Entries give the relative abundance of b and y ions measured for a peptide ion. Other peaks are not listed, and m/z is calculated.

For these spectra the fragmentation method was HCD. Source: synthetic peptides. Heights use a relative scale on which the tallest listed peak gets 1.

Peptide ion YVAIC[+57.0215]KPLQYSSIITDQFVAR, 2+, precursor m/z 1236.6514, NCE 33
175.119:0.090 "y1"
246.156:0.050 "y2"
263.139:0.420 "b2"
334.176:0.740 "b3"
345.224:0.030 "y3"
447.260:0.120 "b4"
492.293:0.040 "y4"
607.291:0.060 "b5"
620.352:0.450 "y5"
735.386:0.080 "b6"
832.439:0.040 "b7"
836.426:0.110 "y7"
869.466:0.030 "b15 2+"
933.510:0.100 "y16 2+"
945.523:0.010 "b8"
949.510:0.150 "y8"
1013.525:0.060 "y17 2+"
1062.594:0.060 "y9"
1070.067:0.030 "y18 2+"
1073.581:0.030 "b9"
1105.586:0.080 "y19 2+"
1149.626:0.100 "y10"
1236.645:0.670 "b10"
1399.722:0.260 "y12"
1523.793:0.010 "b13"
1527.780:0.090 "y13"
1640.864:0.060 "y14"
1737.924:1.000 "b15"
1866.012:0.080 "y16"

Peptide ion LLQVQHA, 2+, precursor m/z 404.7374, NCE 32
227.114:1.000 "y2"
227.175:0.170 "b2"
348.195:0.020 "y6 2+"
355.172:0.200 "y3"
355.234:0.050 "b3"
454.241:0.300 "y4"
582.299:0.340 "y5"
695.383:0.210 "y6"

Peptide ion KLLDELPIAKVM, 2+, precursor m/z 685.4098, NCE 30
150.058:0.081 "y1"
242.186:0.129 "b2"
249.127:0.226 "y2"
355.270:0.097 "b3"
377.222:0.242 "y3"
405.242:0.097 "b7 2+"
448.259:0.129 "y4"
470.297:0.129 "b4"
497.303:0.032 "b9 2+"
561.343:0.081 "y5"
599.340:0.097 "b5"
610.884:1.000 "b11 2+"
658.396:0.290 "y6"
712.424:0.468 "b6"
771.480:0.048 "y7"
809.477:0.048 "b7"
900.522:0.048 "y8"
922.561:0.419 "b8"
993.598:0.742 "b9"
1015.549:0.081 "y9"
1121.693:0.161 "b10"
1128.633:0.145 "y10"
1241.717:0.065 "y11"

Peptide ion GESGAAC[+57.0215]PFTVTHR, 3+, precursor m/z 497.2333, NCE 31
175.119:0.100 "y1"
187.071:0.350 "b2"
274.103:0.040 "b3"
307.174:0.010 "y5 2+"
312.178:0.060 "y2"
413.226:0.190 "y3"
429.235:0.270 "y7 2+"
509.250:0.210 "y8 2+"
512.294:0.180 "y4"
544.769:0.050 "y9 2+"
580.287:0.040 "y10 2+"
608.798:0.040 "y11 2+"
613.342:0.340 "y5"
652.314:0.080 "y12 2+"
760.410:0.120 "y6"
857.463:1.000 "y7"
1017.493:0.140 "y8"
1088.531:0.030 "y9"

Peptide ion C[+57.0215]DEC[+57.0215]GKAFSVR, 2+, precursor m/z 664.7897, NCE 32
175.119:0.450 "y1"
274.187:0.100 "y2"
276.065:0.650 "b2"
354.214:0.030 "y6 2+"
361.219:0.340 "y3"
382.724:0.030 "y7 2+"
405.107:0.590 "b3"
462.740:0.310 "y8 2+"
508.288:0.450 "y4"
527.261:0.410 "y9 2+"
565.138:0.100 "b4"
579.325:1.000 "y5"
584.774:0.310 "y10 2+"
622.160:0.030 "b5"
707.420:0.240 "y6"
750.255:0.040 "b6"
764.441:0.940 "y7"
821.292:0.070 "b7"
924.472:0.640 "y8"
968.360:0.050 "b8"
1053.515:0.380 "y9"
1055.392:0.030 "b9"
1154.460:0.030 "b10"
1168.542:0.120 "y10"

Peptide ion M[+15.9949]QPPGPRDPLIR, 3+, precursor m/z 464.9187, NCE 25
175.119:0.020 "y1"
276.101:0.110 "b2"
462.275:0.030 "y8 2+"
498.340:0.110 "y4"
510.801:0.150 "y9 2+"
559.327:1.000 "y10 2+"
623.357:0.040 "y11 2+"

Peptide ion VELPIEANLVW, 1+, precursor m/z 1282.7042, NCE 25
229.118:0.020 "b2"
342.202:0.030 "b3"
439.255:0.050 "b4"
552.339:0.060 "b5"
681.382:0.170 "b6"
731.372:0.030 "y6"
752.419:0.230 "b7"
866.462:0.360 "b8"
941.509:0.240 "y8"
979.546:1.000 "b9"
1054.593:0.090 "y9"
1078.614:0.630 "b10"